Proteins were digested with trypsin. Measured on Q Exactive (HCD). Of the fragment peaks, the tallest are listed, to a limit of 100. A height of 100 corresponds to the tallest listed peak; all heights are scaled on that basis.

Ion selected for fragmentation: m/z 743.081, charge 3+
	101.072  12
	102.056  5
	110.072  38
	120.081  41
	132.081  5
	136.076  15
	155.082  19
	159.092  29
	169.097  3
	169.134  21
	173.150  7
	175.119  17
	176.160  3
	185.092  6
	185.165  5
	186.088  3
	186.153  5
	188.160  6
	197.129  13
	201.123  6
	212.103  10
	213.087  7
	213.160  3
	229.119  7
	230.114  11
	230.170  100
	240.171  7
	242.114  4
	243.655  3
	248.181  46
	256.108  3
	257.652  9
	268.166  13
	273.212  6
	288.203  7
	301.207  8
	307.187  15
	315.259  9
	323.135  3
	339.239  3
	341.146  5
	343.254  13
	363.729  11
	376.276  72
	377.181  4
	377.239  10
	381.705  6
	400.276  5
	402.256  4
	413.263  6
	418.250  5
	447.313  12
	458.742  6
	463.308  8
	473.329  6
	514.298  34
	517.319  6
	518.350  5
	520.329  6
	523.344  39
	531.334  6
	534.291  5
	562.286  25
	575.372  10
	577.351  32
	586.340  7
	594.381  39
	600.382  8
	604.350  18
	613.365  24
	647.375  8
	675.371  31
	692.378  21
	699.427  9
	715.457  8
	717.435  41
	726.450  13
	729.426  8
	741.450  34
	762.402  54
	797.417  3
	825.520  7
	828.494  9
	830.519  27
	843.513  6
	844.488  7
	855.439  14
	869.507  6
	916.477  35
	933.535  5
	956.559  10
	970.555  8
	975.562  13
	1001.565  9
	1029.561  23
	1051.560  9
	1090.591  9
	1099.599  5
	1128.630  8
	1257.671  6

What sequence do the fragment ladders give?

A precursor at m/z 743.081 with charge 3+ means a neutral mass of 2226.221 Da.

y series | from C-terminus | start H2O + H+ (19.018):
y1 376.276: +357.258 = K(+229.16)
y2 523.344: +147.068 = F
y3 594.381: +71.037 = A
y4 741.450: +147.069 = F
y5 869.507: +128.057 = Q
y6 970.555: +101.048 = T
y7 1099.599: +129.044 = E
Mass difference, last y ion to MH+: 1127.63 = a stretch of undetermined residues

b ladder, read from the N-terminal end, beginning with a proton (1.007):
b1 301.207: +300.200 = A with the terminal +229.16
b2 402.256: +101.049 = T
b3 562.286: +160.030 = C(+57.02)
b4 675.371: +113.085 = L/I
b5 762.402: +87.031 = S
b7 916.477: +154.075 = maybe G + P; order not shown
b8 1029.561: +113.084 = L/I
b9 1128.630: +99.069 = V
b10 1257.671: +129.041 = E

Partial sequence: [TMT6plex]-ATC[Carbamidomethyl]LS<gap 154.075>LVETQFAFK[TMT6plex]. I and L are not distinguished.

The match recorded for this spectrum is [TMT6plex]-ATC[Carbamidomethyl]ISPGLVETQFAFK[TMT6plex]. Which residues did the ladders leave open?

Gap 154.075 -> PG (154.074)
The whole peptide comes to 2226.212 Da, against 2226.221 measured.

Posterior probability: 0.99
Matched peaks:
immonium Q: 101.072
immonium E: 102.056
immonium F: 120.081
intact tag: 230.170
SPG internal: 242.114
PGL internal: 268.166
a1: 273.212
b1: 301.207
y1: 376.276
TQF internal: 377.181
b2: 402.256
y2: 523.344
a3: 534.291
b3: 562.286
y3-17: 577.351
y3: 594.381
y9-18^2+: 647.375
b4: 675.371
y4: 741.450
b5: 762.402
y5: 869.507
b7: 916.477
y6: 970.555
a8: 1001.565
b8: 1029.561
y7: 1099.599
b9: 1128.630
b10: 1257.671